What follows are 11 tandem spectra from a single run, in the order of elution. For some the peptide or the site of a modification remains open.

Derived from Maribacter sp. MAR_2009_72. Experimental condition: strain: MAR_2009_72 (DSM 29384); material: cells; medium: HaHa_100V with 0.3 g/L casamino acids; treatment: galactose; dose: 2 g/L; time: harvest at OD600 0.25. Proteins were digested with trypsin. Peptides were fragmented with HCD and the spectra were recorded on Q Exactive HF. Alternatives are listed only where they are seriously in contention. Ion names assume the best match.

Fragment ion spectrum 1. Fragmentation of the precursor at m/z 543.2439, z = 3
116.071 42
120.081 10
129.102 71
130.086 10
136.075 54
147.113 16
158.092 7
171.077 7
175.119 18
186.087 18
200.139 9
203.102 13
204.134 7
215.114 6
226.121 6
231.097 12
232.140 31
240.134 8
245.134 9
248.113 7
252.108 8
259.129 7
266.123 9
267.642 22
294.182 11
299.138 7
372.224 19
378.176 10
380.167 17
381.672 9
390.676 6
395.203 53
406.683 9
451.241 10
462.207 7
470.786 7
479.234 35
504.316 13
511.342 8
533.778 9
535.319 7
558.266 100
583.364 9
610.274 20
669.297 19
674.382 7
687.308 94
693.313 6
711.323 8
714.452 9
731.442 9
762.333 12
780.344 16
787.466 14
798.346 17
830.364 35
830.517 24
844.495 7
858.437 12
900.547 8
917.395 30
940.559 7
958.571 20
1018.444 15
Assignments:
- immonium Y, 136.075
- y1-NH3, 158.092
- y1, 175.119
- SE(me)-CO internal, 203.102
- y2-NH3, 215.114
- SE(me) internal, 231.097
- y2, 232.140
- b3-H2O, 248.113
- HN internal, 252.108
- b3, 266.123
- y3-NH3, 378.176
- b4, 380.167
- b8-H2O^2+, 390.676
- y3, 395.203
- y6-H2O^2+, 406.683
- a5, 451.241
- b5-NH3, 462.207
- b5, 479.234
- y4, 558.266
- b6, 610.274
- y5-H2O, 669.297
- y5, 687.308
- b7-H2O, 693.313
- b7, 711.323
- b8-H2O, 780.344
- b8, 798.346
- y6, 830.364
- y7, 917.395
- y8, 1018.444
Proposed sequence: GAHNVMTSE(me)EYYGR
Est. probability: 90%
Modified residues: methylation on E9
Precursor error: +0.1 ppm
Residues whose order the peaks leave open: G1-H3

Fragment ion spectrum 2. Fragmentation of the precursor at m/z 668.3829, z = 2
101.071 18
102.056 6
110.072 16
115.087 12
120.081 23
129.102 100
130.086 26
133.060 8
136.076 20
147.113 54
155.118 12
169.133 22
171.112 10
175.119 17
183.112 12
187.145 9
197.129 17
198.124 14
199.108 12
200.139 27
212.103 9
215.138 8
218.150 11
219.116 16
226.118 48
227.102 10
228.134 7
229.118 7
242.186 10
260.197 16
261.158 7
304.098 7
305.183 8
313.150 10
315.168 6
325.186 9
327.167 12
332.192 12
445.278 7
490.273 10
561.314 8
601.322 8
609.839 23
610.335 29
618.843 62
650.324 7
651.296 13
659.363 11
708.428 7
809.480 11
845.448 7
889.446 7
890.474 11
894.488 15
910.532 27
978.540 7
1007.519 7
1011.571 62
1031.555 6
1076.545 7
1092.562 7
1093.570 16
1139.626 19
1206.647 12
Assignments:
- immonium F, 120.081
- y1-H2O, 129.102
- y1-NH3, 130.086
- y1, 147.113
- y2-H2O, 200.139
- y2, 218.150
- b2, 242.186
- y3-NH3, 315.168
- y3, 332.192
- y4, 445.278
- y10, 1092.562
- y10 isotope, 1093.570
Proposed sequence: KLDSFNIAINAK selected as M+2
Est. probability: 85%
Runners-up: another sequence or form, 15%
Modified residues: none
Residues whose order the peaks leave open: K1-L2, D3-A8

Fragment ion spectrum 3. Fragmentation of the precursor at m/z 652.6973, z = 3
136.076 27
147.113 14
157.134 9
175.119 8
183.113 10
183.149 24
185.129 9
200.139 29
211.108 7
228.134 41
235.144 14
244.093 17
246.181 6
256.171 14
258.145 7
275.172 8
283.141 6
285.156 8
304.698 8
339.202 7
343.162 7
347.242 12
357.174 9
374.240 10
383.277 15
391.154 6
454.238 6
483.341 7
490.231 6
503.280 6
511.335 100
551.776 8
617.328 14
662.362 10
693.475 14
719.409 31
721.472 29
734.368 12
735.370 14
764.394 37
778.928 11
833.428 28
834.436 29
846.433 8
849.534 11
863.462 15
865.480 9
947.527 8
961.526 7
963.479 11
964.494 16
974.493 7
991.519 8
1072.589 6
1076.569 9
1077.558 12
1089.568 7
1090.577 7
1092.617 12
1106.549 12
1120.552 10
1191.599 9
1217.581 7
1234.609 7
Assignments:
- y1, 147.113
- QV-CO internal, 200.139
- QV internal, 228.134
- QD internal, 244.093
- b4^2+, 256.171
- y2-NH3, 258.145
- y2, 275.172
- b5^2+, 304.698
- IQP internal, 339.202
- DQV internal, 343.162
- IQD internal, 357.174
- y3, 374.240
- b3, 383.277
- a4, 483.341
- DQVF internal, 490.231
- y4, 503.280
- b4, 511.335
- y5, 617.328
- a6, 693.475
- b6, 721.472
- y6, 764.394
- y14-H2O^2+, 834.436
- y7-NH3, 846.433
- b7, 849.534
- y7, 863.462
- b8-NH3, 947.527
- y8-NH3, 974.493
- y8, 991.519
- b9, 1092.617
- y9, 1106.549
- y10-NH3, 1217.581
- y10, 1234.609
Proposed sequence: RLIQPIQDQVFNEVQK selected as M+1
Est. probability: 99%
Modified residues: none
Residues whose order the peaks leave open: R1-I3

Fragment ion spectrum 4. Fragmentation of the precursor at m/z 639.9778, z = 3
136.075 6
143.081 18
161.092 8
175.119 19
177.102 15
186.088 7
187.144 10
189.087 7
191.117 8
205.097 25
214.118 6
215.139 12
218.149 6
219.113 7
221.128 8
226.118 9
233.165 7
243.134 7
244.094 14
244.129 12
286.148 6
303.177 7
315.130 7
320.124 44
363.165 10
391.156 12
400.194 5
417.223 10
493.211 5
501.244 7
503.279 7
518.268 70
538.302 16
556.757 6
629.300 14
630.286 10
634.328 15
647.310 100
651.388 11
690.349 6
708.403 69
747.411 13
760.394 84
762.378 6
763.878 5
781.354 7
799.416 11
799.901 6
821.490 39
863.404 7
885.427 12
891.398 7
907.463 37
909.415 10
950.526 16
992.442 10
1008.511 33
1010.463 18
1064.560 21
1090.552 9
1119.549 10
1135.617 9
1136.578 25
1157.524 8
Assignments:
- y1, 175.119
- a2, 177.102
- AF-CO internal, 191.117
- b2, 205.097
- LE-CO internal, 215.139
- AF internal, 219.113
- LE internal, 243.134
- GDA internal, 244.094
- DK internal, 244.129
- y2-NH3, 286.148
- y2, 303.177
- b3, 320.124
- y3-NH3, 400.194
- y3, 417.223
- y4-NH3, 501.244
- y4, 518.268
- y5-H2O, 629.300
- y5-NH3, 630.286
- y5, 647.310
- y11^2+, 690.349
- y6, 760.394
- y12^2+, 763.878
- b7, 781.354
- y15^2+, 885.427
- b8-H2O, 891.398
- y7, 907.463
- b8, 909.415
- b9-H2O, 992.442
- y8, 1008.511
- b9, 1010.463
- y9-NH3, 1119.549
- y9, 1136.578
- b10, 1157.524
Proposed sequence: FGDAFDKQTFLETNQR selected as M+1
Est. probability: 99%
Modified residues: none
Residues whose order the peaks leave open: D6-K7

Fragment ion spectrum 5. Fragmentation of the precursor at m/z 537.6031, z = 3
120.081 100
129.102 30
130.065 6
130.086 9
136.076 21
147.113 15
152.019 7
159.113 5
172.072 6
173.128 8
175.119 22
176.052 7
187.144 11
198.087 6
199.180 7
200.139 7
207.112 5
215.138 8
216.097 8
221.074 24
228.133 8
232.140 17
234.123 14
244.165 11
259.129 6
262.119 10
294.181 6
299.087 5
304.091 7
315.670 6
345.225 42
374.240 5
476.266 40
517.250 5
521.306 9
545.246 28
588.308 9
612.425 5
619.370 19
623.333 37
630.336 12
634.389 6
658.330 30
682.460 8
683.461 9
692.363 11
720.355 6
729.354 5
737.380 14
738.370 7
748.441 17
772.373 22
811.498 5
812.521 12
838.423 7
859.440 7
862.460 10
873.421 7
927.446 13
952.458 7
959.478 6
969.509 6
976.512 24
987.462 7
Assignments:
- immonium F, 120.081
- y1, 175.119
- NT-H2O internal, 198.087
- IN-CO internal, 200.139
- NT internal, 216.097
- IN internal, 228.133
- y2, 232.140
- NF-CO internal, 234.123
- NF internal, 262.119
- y3, 345.225
- y4, 476.266
- a4, 517.250
- b4, 545.246
- y5, 623.333
- a5, 630.336
- b5, 658.330
- y6-NH3, 720.355
- y6, 737.380
- b6, 772.373
- y7, 838.423
- b7, 873.421
- y8, 952.458
- b8, 987.462
Proposed sequence: DRSWINTNFMIGR selected as M+1
Est. probability: 99%
Modified residues: none
Residues whose order the peaks leave open: D1-W4

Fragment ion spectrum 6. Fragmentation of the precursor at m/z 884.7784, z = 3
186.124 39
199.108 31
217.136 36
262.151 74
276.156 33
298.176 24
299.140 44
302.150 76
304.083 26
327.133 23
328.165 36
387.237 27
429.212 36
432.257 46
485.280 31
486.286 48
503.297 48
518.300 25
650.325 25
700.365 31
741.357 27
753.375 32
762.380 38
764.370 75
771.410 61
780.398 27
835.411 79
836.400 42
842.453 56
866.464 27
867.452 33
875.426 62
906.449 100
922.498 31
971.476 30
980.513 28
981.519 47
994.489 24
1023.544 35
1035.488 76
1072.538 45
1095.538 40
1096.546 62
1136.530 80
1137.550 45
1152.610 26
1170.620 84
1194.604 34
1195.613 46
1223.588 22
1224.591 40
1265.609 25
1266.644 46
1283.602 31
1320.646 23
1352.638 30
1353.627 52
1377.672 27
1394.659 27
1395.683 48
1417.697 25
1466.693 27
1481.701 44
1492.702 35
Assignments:
- y2, 262.151
- PVT internal, 298.176
- a2, 299.140
- b2, 327.133
- y4, 432.257
- y5-H2O, 485.280
- y5, 503.297
- y6, 650.325
- y14^2+, 741.357
- y7, 764.370
- y8-CH4SO, 771.410
- y8, 835.411
- y9-CH4SO, 842.453
- y9, 906.449
- b8, 922.498
- b9, 1023.544
- y10, 1035.488
- y11-CH4SO, 1072.538
- y11, 1136.530
- b10-H2O, 1152.610
- b10, 1170.620
- b22^2+, 1195.613
- y12-H2O, 1265.609
- y12, 1283.602
- y13-CH4SO, 1320.646
- y14-CH4SO, 1417.697
- y14, 1481.701
Proposed sequence: YYGKPVTITFPTFTEAANM(ox)AGISR selected as M+1
Est. probability: 99%
Modified residues: oxidation on M19
Residues whose order the peaks leave open: G3-I8, P11-T12, G21-I22, S23-R24

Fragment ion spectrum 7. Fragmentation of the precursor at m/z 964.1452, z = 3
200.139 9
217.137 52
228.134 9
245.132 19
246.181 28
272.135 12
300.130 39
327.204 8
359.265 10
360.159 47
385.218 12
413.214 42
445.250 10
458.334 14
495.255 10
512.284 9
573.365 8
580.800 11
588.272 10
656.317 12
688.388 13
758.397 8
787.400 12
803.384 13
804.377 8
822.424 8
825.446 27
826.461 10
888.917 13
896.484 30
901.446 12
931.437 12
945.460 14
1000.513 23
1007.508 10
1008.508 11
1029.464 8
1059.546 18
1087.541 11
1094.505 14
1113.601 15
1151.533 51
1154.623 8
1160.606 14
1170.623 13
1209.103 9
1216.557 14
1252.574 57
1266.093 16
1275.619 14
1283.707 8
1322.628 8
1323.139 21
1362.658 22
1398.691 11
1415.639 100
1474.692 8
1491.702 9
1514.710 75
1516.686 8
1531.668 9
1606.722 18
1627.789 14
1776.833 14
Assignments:
- KA internal, 200.139
- a2, 217.137
- b2, 245.132
- y2, 246.181
- NVL internal, 327.204
- y3, 359.265
- b3, 360.159
- y4, 458.334
- y5, 573.365
- y10^2+, 580.800
- b5, 588.272
- y6, 688.388
- b7, 787.400
- y7, 825.446
- y16^2+, 888.917
- y8, 896.484
- b8, 901.446
- y17^2+, 945.460
- b9, 1000.513
- y9, 1059.546
- y20^2+, 1087.541
- b10, 1113.601
- y10, 1160.606
- b11, 1170.623
- y22^2+, 1209.103
- b22^2+, 1216.557
- b23^2+, 1266.093
- y11, 1275.619
- b12, 1283.707
- b24^2+, 1322.628
- y24^2+, 1323.139
- y12, 1362.658
- y13, 1491.702
- y14, 1606.722
- y16, 1776.833
Proposed sequence: MIDIDKANVLGLDESDTYAHDDVIVK selected as M+1
Est. probability: 99%
Modified residues: none
Residues whose order the peaks leave open: M1-I2, V25-K26

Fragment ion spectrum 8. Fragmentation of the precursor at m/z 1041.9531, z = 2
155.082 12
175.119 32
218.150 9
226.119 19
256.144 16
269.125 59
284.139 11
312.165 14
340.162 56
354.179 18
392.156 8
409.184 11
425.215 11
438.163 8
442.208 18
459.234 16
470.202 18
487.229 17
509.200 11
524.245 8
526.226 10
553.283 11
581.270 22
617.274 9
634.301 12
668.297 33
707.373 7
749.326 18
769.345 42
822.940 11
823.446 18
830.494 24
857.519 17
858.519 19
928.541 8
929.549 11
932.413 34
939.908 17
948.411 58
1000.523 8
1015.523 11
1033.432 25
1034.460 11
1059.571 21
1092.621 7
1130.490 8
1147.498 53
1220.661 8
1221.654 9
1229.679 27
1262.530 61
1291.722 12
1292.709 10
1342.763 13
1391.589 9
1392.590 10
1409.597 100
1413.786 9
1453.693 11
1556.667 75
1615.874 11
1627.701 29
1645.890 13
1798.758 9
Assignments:
- PG internal, 155.082
- y1, 175.119
- APG internal, 226.119
- PGN internal, 269.125
- APGN internal, 340.162
- b5-NH3, 438.163
- PGNAF internal, 487.229
- b6-NH3, 509.200
- y4, 524.245
- b6, 526.226
- y5, 581.270
- PGNAFF internal, 634.301
- y6, 668.297
- y7, 769.345
- y8, 932.413
- y17-NH3^2+, 939.908
- y17^2+, 948.411
- y10, 1147.498
- y11, 1262.530
- y12-H2O, 1391.589
- y12-H2O isotope, 1392.590
- y12, 1409.597
- y13, 1556.667
- y14, 1627.701
- y16, 1798.758
Proposed sequence: DAPGNAFFDNTYTSGSFDR selected as M+1
Est. probability: 99%
Modified residues: none
Residues whose order the peaks leave open: D1-A2, G4-N5, N10-T11, S16-D18

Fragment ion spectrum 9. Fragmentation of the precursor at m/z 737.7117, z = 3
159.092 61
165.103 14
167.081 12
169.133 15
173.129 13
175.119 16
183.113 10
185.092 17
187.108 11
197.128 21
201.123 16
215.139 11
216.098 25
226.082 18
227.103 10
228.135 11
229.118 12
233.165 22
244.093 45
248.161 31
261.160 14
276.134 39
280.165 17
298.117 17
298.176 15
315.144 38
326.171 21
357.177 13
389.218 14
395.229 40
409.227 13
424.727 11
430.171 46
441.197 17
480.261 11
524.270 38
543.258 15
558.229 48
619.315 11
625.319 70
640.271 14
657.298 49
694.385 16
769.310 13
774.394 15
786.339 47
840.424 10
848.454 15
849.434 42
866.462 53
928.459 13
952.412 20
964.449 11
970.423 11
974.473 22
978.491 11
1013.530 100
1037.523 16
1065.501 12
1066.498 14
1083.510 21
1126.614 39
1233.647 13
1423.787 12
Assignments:
- immonium W, 159.092
- PS-H2O internal, 167.081
- SI-CO internal, 173.129
- SI-H2O internal, 183.113
- PS internal, 185.092
- LT-H2O internal, 197.128
- SI internal, 201.123
- LT internal, 215.139
- a2, 216.098
- b2-H2O, 226.082
- EP internal, 227.103
- QV internal, 228.135
- VE internal, 229.118
- LF-CO internal, 233.165
- b2, 244.093
- y2, 248.161
- LF internal, 261.160
- FQ internal, 276.134
- PSI-H2O internal, 280.165
- PSI internal, 298.176
- WQ internal, 315.144
- VEP internal, 326.171
- QVE internal, 357.177
- LFQ internal, 389.218
- y3, 395.229
- y7-H2O^2+, 424.727
- b3, 430.171
- y4, 524.270
- EWQV internal, 543.258
- b4, 558.229
- y5, 625.319
- b5-NH3, 640.271
- b5, 657.298
- b6-NH3, 769.310
- b6, 786.339
- y7-H2O, 848.454
- y7-NH3, 849.434
- y7, 866.462
- b8-H2O, 952.412
- b8, 970.423
- y8, 1013.530
- b9-H2O, 1065.501
- b9-H2O isotope, 1066.498
- b9, 1083.510
- y9, 1126.614
- y12, 1423.787
Proposed sequence: NEWQVEPSILFQLTEFTK selected as M+2
Est. probability: 99%
Modified residues: none
Residues whose order the peaks leave open: N1-E2, P7-S8, Q12-L13, T17-K18

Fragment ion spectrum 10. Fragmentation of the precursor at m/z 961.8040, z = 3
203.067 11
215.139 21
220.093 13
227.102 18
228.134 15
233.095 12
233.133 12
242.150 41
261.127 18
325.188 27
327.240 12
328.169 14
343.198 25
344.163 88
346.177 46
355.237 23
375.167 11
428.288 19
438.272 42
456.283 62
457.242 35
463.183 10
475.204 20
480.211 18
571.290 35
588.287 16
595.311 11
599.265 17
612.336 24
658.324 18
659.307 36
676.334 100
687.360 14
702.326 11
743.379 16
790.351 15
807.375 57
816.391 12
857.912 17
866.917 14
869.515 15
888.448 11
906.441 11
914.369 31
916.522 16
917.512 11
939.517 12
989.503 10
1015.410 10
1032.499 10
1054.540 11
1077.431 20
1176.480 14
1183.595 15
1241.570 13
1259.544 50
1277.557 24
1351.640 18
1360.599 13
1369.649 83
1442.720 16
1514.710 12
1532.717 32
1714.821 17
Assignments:
- y2-NH3, 203.067
- LT internal, 215.139
- y2, 220.093
- LN internal, 228.134
- TM internal, 233.095
- M(ox)L-CO internal, 233.133
- b3, 242.150
- M(ox)L internal, 261.127
- a4, 327.240
- VMP internal, 328.169
- PVM(ox) internal, 344.163
- TML internal, 346.177
- b4, 355.237
- M(ox)LN internal, 375.167
- a5, 428.288
- b5-H2O, 438.272
- b5, 456.283
- y4-NH3, 463.183
- MPVM(ox) internal, 475.204
- y4, 480.211
- PVM(ox)LN internal, 571.290
- PTDGLD internal, 599.265
- y6-CH4SO, 612.336
- y6-H2O, 658.324
- y6-NH3, 659.307
- y6, 676.334
- y7-CH4SO, 743.379
- y7-NH3, 790.351
- y7, 807.375
- y8, 906.441
- b10, 939.517
- b11, 1054.540
- b12, 1183.595
- b14-H2O, 1351.640
- b14, 1369.649
- b15-H2O, 1514.710
- b15, 1532.717
- b17-H2O, 1714.821
Proposed sequence: AGILTPTDGLDEGEYVTMLVMPVM(ox)LNS selected as M+1
Est. probability: 99%
Modified residues: oxidation on M24
Residues whose order the peaks leave open: A1-I3, P6-L10, G13-E14, V16-L19, P22-V23, M24-L25, N26-S27

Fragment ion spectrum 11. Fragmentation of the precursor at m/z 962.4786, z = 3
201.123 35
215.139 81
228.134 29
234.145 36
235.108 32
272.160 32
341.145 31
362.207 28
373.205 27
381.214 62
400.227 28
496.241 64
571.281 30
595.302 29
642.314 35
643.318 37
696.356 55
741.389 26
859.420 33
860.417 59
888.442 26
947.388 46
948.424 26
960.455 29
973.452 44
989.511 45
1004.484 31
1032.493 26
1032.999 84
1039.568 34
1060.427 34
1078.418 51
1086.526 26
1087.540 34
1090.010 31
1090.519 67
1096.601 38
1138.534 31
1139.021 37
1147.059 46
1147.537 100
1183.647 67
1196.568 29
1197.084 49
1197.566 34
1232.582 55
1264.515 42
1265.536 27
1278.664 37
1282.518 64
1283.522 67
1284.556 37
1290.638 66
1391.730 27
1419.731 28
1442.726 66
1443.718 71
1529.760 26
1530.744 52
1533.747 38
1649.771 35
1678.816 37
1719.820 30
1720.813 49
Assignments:
- a3, 272.160
- b19-NH3^2+, 1090.010
- y18^2+, 1090.519
- y19^2+, 1139.021
- y11-H2O, 1278.664
- y12, 1443.718
- y13, 1530.744
Proposed sequence: IADHGLPHMYFASFNEHDLNTVLNK selected as M+2
Est. probability: 50%
Runners-up: another sequence or form, 50%